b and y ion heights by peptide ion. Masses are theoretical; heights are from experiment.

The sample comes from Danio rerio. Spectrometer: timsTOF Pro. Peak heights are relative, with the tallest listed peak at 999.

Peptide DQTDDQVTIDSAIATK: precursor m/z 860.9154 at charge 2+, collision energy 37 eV
244.093 250 b2
248.160 261 y2
319.198 693 y3
345.140 534 b3
432.282 999 y4
460.167 307 b4
503.319 125 y5
575.194 261 b5
590.351 613 y6
703.253 307 b6
705.378 601 y7
802.321 829 b7
818.462 624 y8
903.369 284 b8
919.509 363 y9
1016.453 340 b9
1018.578 431 y10
1146.636 102 y11
1376.690 114 y13
1402.633 102 b13
1473.670 227 b14

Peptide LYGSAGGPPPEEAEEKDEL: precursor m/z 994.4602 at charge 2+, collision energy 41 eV
277.155 500 b2
334.176 999 b3
421.208 580 b4
492.245 351 b5
504.266 391 y4
549.267 756 b6
606.288 797 b7
633.309 675 y5
703.341 513 b8
762.352 702 y6
800.394 729 b9
833.389 810 y7
962.431 270 y8
1026.489 310 b11
1155.532 175 b12
1226.569 297 b13
1285.579 270 y11
1382.632 122 y12
1496.675 459 y14

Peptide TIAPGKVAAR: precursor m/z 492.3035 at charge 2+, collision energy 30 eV
215.139 20 b2
246.156 8 y2
286.176 41 b3
317.193 102 y3
383.229 12 b4
416.262 96 y4
440.250 4 b5
544.357 91 y5
568.345 4 b6
601.378 470 y6
667.414 2 b7
698.431 999 y7
738.451 3 b8
769.468 532 y8
809.488 4 b9
882.552 16 y9

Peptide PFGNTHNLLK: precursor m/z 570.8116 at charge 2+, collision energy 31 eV
245.128 314 b2
260.197 502 y2
302.150 261 b3
373.281 183 y3
416.193 999 b4
487.324 419 y4
517.241 251 b5
624.383 471 y5
654.299 356 b6
725.430 204 y6
768.342 340 b7
839.473 460 y7
881.426 209 b8
896.495 330 y8
994.510 251 b9
1043.563 272 y9

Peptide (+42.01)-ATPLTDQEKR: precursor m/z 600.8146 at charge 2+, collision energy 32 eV
303.214 119 y2
312.155 293 b3
425.239 212 b4
432.257 136 y3
526.287 130 b5
560.315 358 y4
641.314 60 b6
675.342 999 y5
776.390 478 y6
889.474 326 y7
986.527 755 y8
1087.574 60 y9